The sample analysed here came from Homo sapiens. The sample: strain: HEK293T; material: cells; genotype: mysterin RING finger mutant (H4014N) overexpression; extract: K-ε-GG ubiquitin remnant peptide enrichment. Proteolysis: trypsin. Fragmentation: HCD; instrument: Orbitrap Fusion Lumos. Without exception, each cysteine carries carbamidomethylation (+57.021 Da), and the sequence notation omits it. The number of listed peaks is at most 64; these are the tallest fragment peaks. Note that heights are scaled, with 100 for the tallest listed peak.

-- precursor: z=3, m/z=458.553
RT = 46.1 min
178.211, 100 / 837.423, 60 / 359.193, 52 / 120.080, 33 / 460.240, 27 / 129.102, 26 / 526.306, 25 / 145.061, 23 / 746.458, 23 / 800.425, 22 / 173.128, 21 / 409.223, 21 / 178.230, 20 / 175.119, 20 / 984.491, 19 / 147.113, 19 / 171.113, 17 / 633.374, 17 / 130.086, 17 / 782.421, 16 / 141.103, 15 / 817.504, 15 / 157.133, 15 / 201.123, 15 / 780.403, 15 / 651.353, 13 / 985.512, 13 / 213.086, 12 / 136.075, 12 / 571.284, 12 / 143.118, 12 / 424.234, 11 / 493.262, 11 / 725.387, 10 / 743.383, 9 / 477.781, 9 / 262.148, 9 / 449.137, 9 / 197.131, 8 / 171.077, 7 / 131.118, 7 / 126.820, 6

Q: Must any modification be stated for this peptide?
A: Yes, the peptide bears a diglycine remnant of ubiquitin on K9.

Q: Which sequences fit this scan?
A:
- SGASSFGEK[+114.0429]FSR | 0.99

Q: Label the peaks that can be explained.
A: 175.119 y1, 262.148 y2, 409.223 y3, 651.353 y4, 780.403 y5, 837.423 y6, 984.491 y7, 145.061 b2, 120.080 Imm-F

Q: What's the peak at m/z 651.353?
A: The m/z 651.353 peak is y4, meaning the last 4 residues (KFSR), charge 1+.

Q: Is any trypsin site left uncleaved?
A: No missed sites.

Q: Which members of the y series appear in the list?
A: y1, y2, y3, y4, y5, y6 and y7.